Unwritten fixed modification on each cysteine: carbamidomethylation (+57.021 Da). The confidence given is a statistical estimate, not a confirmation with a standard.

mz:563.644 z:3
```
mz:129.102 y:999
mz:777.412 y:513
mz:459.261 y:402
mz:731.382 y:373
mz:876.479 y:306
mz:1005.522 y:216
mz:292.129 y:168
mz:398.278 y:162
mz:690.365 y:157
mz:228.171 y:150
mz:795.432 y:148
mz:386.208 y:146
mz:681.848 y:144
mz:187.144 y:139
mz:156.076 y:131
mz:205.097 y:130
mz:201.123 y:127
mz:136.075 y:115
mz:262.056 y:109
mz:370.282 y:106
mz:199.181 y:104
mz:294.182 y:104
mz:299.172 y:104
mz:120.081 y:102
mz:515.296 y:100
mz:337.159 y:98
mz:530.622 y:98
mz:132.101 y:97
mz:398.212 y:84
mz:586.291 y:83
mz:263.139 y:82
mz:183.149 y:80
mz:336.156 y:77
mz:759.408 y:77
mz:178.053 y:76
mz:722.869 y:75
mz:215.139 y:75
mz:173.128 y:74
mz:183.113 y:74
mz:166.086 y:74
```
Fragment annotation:
132.101 y1 +L
777.412 y7
876.479 y8 +V
1005.522 y9 +E
681.848 y12(2+) +NDK
731.382 y13(2+) +V
795.432 y14(2+) +K
530.622 y14(3+)
228.171 b2 +VK
201.123 y2-H2O
722.869 y13-NH3(2+)
Likeliest peptide: VKVNDKEVSDRISSL
Probability correct: 99%
Modifications: none
Elemental formula: C71H125N21O26
Monoisotopic mass: 1687.9105 Da
Matched intensity: 35%
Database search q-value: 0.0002
Protein match: Breakpoint cluster region protein (BCR, P11274)
Residues: 189-203
Residues whose order the peaks leave open: N4-K6, S9-S14

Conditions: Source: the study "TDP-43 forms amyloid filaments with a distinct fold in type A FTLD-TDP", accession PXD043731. Organism: Homo sapiens. Proteins were cut into peptides with chymotrypsin. Spectra from Orbitrap Eclipse, fragmentation method HCD.